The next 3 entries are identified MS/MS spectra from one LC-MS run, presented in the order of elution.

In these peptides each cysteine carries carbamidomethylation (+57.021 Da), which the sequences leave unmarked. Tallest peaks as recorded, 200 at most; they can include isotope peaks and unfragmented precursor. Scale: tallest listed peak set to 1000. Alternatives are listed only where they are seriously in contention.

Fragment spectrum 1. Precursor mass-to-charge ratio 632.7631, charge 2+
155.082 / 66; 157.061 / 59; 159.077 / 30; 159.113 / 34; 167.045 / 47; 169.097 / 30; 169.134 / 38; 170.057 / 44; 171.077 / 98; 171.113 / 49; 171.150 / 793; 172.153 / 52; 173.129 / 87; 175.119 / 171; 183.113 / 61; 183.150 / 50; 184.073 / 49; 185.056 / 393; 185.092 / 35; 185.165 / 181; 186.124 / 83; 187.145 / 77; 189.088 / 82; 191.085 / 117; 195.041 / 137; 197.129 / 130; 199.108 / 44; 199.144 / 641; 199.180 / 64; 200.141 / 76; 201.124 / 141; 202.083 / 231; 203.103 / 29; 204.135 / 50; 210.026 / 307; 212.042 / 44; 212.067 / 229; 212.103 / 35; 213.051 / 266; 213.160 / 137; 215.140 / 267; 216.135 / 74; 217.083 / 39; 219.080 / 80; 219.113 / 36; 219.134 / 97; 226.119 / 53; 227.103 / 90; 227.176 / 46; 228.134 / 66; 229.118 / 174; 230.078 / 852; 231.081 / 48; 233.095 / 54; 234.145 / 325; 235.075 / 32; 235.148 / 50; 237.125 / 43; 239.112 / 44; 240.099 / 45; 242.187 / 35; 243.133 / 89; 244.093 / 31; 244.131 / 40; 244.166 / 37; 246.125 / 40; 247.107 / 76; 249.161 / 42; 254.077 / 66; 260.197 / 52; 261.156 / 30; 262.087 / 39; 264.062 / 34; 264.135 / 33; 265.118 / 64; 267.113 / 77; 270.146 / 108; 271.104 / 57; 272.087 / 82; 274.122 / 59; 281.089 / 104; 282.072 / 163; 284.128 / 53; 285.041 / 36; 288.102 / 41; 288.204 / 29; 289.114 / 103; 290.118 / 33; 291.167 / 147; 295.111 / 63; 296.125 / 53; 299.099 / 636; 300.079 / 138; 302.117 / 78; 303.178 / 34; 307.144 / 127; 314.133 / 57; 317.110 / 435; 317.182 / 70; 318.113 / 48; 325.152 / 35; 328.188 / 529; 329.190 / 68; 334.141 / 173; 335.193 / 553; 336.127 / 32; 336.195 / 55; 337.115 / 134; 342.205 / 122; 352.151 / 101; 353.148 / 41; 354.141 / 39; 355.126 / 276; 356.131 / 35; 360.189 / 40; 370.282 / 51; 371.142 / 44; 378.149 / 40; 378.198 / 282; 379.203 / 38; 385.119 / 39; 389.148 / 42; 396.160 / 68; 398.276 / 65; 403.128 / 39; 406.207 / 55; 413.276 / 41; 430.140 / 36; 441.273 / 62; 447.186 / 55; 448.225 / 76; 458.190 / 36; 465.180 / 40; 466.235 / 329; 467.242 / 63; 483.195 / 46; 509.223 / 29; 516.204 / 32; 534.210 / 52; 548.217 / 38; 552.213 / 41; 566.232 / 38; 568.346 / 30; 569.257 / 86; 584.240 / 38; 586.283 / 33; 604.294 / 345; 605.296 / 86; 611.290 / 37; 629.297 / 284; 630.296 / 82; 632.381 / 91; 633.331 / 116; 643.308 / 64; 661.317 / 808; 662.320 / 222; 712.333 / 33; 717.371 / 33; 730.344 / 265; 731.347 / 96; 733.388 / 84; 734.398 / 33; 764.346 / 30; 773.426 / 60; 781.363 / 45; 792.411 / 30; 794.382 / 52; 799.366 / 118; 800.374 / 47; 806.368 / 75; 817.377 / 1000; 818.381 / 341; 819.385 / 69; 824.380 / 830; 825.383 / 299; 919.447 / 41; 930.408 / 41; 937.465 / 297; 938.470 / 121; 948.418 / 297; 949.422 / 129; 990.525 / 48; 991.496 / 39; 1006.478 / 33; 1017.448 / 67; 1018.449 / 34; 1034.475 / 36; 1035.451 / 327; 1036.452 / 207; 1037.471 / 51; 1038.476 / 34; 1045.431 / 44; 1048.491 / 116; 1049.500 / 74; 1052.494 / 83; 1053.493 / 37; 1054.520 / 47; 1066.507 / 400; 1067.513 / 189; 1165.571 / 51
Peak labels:
202.083: a2
212.067: b2-H2O
213.051: b2-NH3
216.135: y2-H2O
230.078: b2
231.081: b2 isotope
234.145: y2
235.148: y2 isotope
289.114: a3
290.118: a3 isotope
299.099: b3-H2O
317.110: b3
317.182: y3-H2O
318.113: b3 isotope
334.141: internal STY-H2O
335.193: y3
336.195: y3 isotope
352.151: internal STY
378.149: internal TYM-H2O
396.160: internal TYM
430.140: b4-H2O
448.225: y4-H2O
466.235: y4
467.242: y4 isotope
483.195: internal MSTY
509.223: y9-H2O^2+
611.290: y5-H2O
629.297: y5
630.296: y5 isotope
712.333: y6-H2O
730.344: y6
731.347: y6 isotope
799.366: y7-H2O
800.374: y7-H2O isotope
817.377: y7
818.381: y7 isotope
819.385: y7 2nd isotope
930.408: y8-H2O
948.418: y8
949.422: y8 isotope
1017.448: y9-H2O
1018.449: y9-H2O isotope
1035.451: y9
1036.452: y9 isotope
Proposed peptide: DNSMSTYMTSK (confidence 99%)

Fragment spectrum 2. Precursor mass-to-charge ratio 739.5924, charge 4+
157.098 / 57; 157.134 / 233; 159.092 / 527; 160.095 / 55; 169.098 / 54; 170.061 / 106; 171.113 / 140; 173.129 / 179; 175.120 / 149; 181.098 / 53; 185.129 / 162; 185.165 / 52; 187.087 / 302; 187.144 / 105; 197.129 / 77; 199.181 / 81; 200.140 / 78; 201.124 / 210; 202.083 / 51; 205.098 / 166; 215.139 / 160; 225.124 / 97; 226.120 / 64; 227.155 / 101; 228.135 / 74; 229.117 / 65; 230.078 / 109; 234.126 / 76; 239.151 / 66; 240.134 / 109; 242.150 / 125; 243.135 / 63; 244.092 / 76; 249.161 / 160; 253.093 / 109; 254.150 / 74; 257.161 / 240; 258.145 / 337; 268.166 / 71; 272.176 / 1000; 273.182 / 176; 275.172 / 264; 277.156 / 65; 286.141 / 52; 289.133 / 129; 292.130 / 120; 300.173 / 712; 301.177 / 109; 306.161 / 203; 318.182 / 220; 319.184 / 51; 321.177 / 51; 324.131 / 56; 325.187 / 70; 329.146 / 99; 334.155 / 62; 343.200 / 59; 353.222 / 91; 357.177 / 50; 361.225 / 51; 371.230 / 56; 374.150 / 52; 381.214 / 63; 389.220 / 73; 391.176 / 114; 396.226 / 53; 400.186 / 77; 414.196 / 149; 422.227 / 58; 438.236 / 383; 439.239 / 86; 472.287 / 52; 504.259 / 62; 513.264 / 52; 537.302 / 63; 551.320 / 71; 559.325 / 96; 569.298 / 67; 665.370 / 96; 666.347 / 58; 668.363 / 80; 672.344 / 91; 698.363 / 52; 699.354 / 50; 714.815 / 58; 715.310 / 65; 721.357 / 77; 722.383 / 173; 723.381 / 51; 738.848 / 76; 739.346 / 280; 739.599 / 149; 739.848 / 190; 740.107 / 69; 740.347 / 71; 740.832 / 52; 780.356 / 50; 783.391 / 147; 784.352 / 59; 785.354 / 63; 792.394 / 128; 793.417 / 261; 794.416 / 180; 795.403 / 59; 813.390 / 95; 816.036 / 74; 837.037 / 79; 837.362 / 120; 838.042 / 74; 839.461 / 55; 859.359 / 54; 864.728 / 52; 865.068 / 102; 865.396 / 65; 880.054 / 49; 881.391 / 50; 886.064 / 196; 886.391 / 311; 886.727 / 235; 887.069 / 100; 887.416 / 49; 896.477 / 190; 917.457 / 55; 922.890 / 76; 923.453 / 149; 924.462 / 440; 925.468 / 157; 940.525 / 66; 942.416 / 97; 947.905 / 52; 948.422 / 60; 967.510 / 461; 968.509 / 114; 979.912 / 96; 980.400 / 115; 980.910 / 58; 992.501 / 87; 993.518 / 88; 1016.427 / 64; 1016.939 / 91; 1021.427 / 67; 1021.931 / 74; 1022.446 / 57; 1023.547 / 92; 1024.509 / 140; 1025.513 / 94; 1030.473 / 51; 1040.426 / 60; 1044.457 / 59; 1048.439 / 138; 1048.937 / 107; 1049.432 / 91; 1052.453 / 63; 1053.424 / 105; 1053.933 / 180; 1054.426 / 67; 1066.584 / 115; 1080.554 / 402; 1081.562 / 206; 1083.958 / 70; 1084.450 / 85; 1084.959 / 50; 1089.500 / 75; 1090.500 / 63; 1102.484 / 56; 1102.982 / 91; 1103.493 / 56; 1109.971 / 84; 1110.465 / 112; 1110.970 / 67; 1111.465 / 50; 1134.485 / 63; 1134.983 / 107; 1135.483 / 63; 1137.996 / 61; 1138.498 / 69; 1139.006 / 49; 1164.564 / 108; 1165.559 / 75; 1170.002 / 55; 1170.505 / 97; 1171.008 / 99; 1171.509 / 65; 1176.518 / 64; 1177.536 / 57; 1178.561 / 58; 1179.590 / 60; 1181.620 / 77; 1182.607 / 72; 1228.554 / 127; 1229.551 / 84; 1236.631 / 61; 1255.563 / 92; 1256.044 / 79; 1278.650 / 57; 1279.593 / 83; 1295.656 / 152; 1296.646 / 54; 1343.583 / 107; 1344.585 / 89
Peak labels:
159.092: imm(W)
160.095: imm(W) isotope
242.150: internal GLA
257.161: y2-H2O
258.145: y2-NH3
272.176: a2
273.182: a2 isotope
275.172: y2
300.173: b2
301.177: b2 isotope
318.182: internal FGL
319.184: internal FGL isotope
324.131: internal AHD
343.200: internal GLAT
357.177: internal ENL
389.220: internal FGLA
391.176: internal WFG
438.236: y3
439.239: y3 isotope
504.259: b4
551.320: y4
665.370: y5
837.037: y22^3+
886.064: y23^3+
886.391: y23^3+ isotope
886.727: y23^3+ 2nd isotope
887.069: y23^3+ 3rd isotope
923.453: y7
947.905: y16-CH4SO^2+
979.912: y16^2+
1048.439: y17^2+
1048.937: y17^2+ isotope
1049.432: y17^2+ 2nd isotope
1083.958: y18^2+
1084.450: y18^2+ isotope
1084.959: y18^2+ 2nd isotope
1102.484: y19-CH4SO^2+
1102.982: y19-CH4SO^2+ isotope
1103.493: y19-CH4SO^2+ 2nd isotope
1134.485: y19^2+
1134.983: y19^2+ isotope
1135.483: y19^2+ 2nd isotope
1137.996: y20-CH4SO^2+
1138.498: y20-CH4SO^2+ isotope
1139.006: y20-CH4SO^2+ 2nd isotope
1164.564: y10-CH4SO
1165.559: y10-CH4SO isotope
1170.002: y20^2+
1170.505: y20^2+ isotope
1171.008: y20^2+ 2nd isotope
1171.509: y20^2+ 3rd isotope
1228.554: y10
1229.551: y10 isotope
1279.593: y11-CH4SO
1343.583: y11
1344.585: y11 isotope
Proposed peptide: IWFGLATAHDFESHDGM(ox)TEENLYQK (confidence 99%)

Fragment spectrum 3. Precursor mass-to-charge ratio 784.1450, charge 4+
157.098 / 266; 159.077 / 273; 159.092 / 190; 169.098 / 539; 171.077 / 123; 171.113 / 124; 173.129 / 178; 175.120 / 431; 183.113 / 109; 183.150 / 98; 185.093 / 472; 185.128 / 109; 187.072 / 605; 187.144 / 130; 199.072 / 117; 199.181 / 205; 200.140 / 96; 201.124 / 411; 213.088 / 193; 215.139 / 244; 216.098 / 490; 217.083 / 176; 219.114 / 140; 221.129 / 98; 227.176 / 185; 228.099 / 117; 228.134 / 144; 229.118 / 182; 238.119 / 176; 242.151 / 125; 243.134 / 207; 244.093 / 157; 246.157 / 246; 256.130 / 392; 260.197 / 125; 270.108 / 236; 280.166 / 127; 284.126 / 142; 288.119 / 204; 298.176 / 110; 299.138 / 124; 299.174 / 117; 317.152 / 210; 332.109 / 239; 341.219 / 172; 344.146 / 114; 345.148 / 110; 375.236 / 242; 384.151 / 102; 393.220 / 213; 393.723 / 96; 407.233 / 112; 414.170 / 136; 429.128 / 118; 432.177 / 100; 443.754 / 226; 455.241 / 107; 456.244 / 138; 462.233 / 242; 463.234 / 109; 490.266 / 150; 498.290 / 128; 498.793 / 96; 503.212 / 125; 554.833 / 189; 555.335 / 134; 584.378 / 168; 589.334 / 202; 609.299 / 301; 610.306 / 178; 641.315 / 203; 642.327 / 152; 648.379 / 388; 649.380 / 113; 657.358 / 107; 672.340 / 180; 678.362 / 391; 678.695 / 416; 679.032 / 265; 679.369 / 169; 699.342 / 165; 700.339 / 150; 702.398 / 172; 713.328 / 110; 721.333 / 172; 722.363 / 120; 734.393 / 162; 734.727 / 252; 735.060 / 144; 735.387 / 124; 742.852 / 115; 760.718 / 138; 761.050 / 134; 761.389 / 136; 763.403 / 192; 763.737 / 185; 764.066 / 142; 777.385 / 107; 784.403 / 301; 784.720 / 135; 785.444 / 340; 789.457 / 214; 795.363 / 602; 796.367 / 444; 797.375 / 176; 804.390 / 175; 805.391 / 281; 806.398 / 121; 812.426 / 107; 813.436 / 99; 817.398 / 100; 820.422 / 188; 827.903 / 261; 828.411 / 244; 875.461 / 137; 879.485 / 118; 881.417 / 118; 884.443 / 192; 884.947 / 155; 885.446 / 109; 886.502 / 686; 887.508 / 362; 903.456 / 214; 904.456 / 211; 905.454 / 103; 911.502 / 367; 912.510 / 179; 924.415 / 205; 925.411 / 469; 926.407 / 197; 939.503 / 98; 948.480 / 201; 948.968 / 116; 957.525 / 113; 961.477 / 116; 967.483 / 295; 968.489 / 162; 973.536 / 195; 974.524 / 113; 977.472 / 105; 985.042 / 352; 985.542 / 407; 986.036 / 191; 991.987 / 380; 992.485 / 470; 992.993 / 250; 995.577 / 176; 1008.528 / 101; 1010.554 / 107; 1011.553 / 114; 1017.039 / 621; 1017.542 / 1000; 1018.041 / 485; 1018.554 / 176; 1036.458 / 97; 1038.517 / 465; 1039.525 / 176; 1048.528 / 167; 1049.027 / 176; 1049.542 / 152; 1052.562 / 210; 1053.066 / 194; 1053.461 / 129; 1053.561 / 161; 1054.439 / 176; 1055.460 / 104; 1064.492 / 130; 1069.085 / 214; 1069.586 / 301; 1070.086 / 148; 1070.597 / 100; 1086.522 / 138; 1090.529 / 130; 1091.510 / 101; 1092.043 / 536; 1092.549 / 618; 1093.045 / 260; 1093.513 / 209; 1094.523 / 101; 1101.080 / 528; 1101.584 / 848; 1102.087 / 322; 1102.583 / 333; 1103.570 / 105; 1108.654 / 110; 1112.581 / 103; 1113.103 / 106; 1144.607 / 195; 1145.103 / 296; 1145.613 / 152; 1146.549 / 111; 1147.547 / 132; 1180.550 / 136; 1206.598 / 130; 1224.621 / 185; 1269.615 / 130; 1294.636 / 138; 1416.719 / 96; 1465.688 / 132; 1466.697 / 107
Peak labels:
159.077: a2
159.092: imm(W)
187.072: b2
238.119: internal SPA-H2O
242.151: internal GLA
256.130: internal SPA
260.197: y2
270.108: b3-H2O
280.166: internal LSP-H2O
284.126: internal APD
288.119: b3
298.176: internal LSP
332.109: internal TDD
344.146: internal DDL
384.151: b4-H2O
393.220: y7^2+
393.723: y7^2+ isotope
407.233: y3
432.177: internal TNTD
498.290: y9^2+
498.793: y9^2+ isotope
503.212: b5
554.833: y10^2+
555.335: y10^2+ isotope
584.378: y6-CH4SO
648.379: y6
649.380: y6 isotope
678.362: y18^3+
678.695: y18^3+ isotope
679.032: y18^3+ 2nd isotope
679.369: y18^3+ 3rd isotope
734.393: y20^3+
734.727: y20^3+ isotope
735.060: y20^3+ 2nd isotope
763.403: y21^3+
763.737: y21^3+ isotope
764.066: y21^3+ 2nd isotope
985.042: y18-CH4SO^2+
985.542: y18-CH4SO^2+ isotope
986.036: y18-CH4SO^2+ 2nd isotope
995.577: y9
1008.528: y18-NH3^2+
1017.039: y18^2+
1017.542: y18^2+ isotope
1018.041: y18^2+ 2nd isotope
1052.562: y19^2+
1053.066: y19^2+ isotope
1053.561: y19^2+ 2nd isotope
1069.085: y20-CH4SO^2+
1069.586: y20-CH4SO^2+ isotope
1070.086: y20-CH4SO^2+ 2nd isotope
1101.080: y20^2+
1101.584: y20^2+ isotope
1102.087: y20^2+ 2nd isotope
1102.583: y20^2+ 3rd isotope
1108.654: y10
1144.607: y21^2+
1145.103: y21^2+ isotope
1145.613: y21^2+ 2nd isotope
Proposed peptide: GETNTDDLSPAPDAWSRPDIPLHGLAM(ox)LK (confidence 90%)
Apparently also in the isolation window: AFVHWYVGEGM(ox)EEGEFSEAR, 3+, precursor 782.68. Ions: y1 175.120, b2 219.114, y2 246.157, b4 455.241, y4 462.233, y5 609.299, y7 795.363, b6 804.390, b7 903.456, y8 924.415

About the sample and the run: enzyme=trypsin. Instrument = Q Exactive.